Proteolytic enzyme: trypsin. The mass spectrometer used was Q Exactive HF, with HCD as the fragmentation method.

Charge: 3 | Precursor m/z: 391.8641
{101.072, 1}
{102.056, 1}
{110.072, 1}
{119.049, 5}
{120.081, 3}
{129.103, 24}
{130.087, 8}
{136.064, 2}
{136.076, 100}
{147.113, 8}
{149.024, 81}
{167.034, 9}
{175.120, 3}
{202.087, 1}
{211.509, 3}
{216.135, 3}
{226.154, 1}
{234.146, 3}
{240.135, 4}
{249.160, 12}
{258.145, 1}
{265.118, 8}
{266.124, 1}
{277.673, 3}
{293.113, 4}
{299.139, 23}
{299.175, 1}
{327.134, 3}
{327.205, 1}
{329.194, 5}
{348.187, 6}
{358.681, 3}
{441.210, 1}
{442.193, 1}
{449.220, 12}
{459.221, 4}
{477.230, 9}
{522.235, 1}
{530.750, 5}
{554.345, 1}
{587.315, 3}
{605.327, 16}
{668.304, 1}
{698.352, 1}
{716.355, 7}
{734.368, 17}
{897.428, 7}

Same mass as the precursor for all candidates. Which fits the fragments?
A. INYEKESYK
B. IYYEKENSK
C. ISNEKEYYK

Option B.

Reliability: firm, 99%
Explained peaks:
- imm E, 102.056
- y1-H2O+, 129.103
- y1-NH3+, 130.087
- imm Y, 136.076
- y1+, 147.113
- y2-H2O+, 216.135
- y2+, 234.146
- internal EK-H2O, 240.135
- a2+, 249.160
- internal EK, 258.145
- internal YE-CO, 265.118
- internal YE, 293.113
- internal YY-CO, 299.139
- internal YY, 327.134
- y3+, 348.187
- y6-H2O++, 358.681
- y7++, 449.220
- y4-H2O+, 459.221
- y4+, 477.230
- y8-NH3++, 522.235
- y8++, 530.750
- y5-H2O+, 587.315
- y5+, 605.327
- y6-H2O+, 716.355
- y6+, 734.368
- y7+, 897.428